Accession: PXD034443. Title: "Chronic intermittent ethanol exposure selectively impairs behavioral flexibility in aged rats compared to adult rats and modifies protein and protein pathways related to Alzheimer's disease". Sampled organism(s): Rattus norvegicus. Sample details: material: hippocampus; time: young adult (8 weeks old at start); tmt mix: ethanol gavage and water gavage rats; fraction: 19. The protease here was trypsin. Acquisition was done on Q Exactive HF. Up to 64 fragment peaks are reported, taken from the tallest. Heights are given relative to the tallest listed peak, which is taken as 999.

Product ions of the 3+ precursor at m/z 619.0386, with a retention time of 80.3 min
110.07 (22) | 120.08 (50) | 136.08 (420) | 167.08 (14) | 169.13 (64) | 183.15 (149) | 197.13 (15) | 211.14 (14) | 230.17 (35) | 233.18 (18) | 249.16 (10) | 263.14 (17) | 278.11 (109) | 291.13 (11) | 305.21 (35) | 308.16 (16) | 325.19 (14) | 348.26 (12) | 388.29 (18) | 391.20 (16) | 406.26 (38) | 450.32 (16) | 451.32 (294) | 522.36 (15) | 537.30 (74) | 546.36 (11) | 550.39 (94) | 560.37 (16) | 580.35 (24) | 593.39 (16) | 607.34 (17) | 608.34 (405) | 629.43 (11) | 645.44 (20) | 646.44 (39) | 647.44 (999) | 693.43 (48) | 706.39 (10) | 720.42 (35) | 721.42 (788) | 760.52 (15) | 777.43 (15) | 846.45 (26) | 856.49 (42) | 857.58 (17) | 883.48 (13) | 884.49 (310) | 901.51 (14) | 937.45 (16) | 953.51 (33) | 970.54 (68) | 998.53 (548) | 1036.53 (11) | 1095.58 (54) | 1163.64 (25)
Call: [+304.2071]-TMALYNPIPVK[+304.2071] (confidence 99%)
Elemental formula: C74[13C]14H145N15[15N]4O21S | Calculated mass: 1854.0934 Da | Matched intensity: 89% | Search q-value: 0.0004 | Neutral mass: 1854.094 Da | Order not shown by the fragments: none
Assignments: 136.08 is imm Y, 169.13 is internal-PV-CO, 183.15 is internal-PI-CO, 197.13 is internal-PV, 211.14 is internal-PI, 278.11 is internal-YN, 305.21 is tag ion, 325.19 is internal-NPI, 391.20 is internal-LYN, 406.26 is b_1, 451.32 is y_1, 537.30 is b_2, 550.39 is y_2, 580.35 is a_3, 608.34 is b_3, 629.43 is y_3-H2O, 647.44 is y_3, 693.43 is a_4, 721.42 is b_4, 760.52 is y_4, 856.49 is a_5, 857.58 is y_5, 884.49 is b_5, 970.54 is a_6, 998.53 is b_6, 1095.58 is b_7